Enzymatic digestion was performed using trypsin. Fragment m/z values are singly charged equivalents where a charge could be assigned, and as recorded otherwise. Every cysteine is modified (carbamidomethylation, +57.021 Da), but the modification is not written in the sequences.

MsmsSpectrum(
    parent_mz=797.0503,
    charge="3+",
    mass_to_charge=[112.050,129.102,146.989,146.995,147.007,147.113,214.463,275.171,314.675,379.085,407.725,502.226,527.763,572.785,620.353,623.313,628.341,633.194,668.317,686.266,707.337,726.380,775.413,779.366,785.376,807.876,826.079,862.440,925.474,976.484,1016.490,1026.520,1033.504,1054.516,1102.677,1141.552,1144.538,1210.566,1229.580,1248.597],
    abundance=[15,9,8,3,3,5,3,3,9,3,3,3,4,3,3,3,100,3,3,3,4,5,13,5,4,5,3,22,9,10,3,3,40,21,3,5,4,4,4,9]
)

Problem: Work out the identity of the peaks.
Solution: 129.102 y(1)-18 | 147.113 y(1) | 275.171 y(2) | 314.675 y(5)^2 | 527.763 b(10)^2 | 628.341 y(5) | 668.317 y(12)^2 | 707.337 b(14)^2 | 726.380 b(7) | 775.413 y(6) | 807.876 b(16)^2 | 862.440 y(7) | 925.474 b(9) | 976.484 y(8) | 1016.490 y(9)-17 | 1026.520 a(10) | 1033.504 y(9) | 1054.516 b(10) | 1141.552 b(11) | 1144.538 y(10)-17 | 1210.566 b(12)-18 | 1248.597 y(11)

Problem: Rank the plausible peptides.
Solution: KPPTSSQAQESSQGNSFPQQQK, probability 0.99